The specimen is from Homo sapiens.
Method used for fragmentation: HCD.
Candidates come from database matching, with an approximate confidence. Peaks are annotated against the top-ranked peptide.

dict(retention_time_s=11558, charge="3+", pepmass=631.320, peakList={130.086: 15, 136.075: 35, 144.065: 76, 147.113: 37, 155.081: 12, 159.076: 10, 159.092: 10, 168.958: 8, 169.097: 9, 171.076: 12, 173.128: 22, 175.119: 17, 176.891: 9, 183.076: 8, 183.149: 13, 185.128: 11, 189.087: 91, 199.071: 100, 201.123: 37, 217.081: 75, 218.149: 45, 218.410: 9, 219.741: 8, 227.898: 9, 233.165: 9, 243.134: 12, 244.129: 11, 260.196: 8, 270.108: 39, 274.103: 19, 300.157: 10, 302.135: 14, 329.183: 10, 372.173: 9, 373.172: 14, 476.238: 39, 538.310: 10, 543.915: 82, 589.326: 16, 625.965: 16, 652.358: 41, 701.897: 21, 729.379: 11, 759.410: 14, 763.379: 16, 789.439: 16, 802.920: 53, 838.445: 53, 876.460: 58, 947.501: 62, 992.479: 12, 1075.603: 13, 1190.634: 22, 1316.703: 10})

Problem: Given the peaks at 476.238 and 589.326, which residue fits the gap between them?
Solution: The observed gap, 113.088, agrees with the residue mass of leucine or isoleucine (L/I), 113.084.

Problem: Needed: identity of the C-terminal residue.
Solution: Lysine, i.e. K.

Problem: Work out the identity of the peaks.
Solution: 147.113 [y1], 218.149 [y2], 476.238 [y4], 589.326 [y5], 789.439 [y7], 876.460 [y8], 947.501 [y9], 1075.603 [y10], 538.310 [y10^2], 1190.634 [y11], 652.358 [y12^2], 701.897 [y13^2], 759.410 [y14^2], 802.920 [y15^2], 838.445 [y16^2], 217.081 [b2], 130.086 [y1-NH3], 201.123 [y2-NH3], 329.183 [y3-H2O], 199.071 [b2-H2O], 270.108 [b3-H2O], 189.087 [a2], 159.076 [AS internal], 243.134 [IE internal], 244.129 [DK internal], 274.103 [ASD internal], 302.135 [SDV internal], 373.172 [ASDV internal]

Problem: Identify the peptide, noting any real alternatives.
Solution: DTASDVLDKASSLIEEAK - 99%

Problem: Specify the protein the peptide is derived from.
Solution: Talin-1 (TLN1, Q9Y490), residues 1153 to 1170.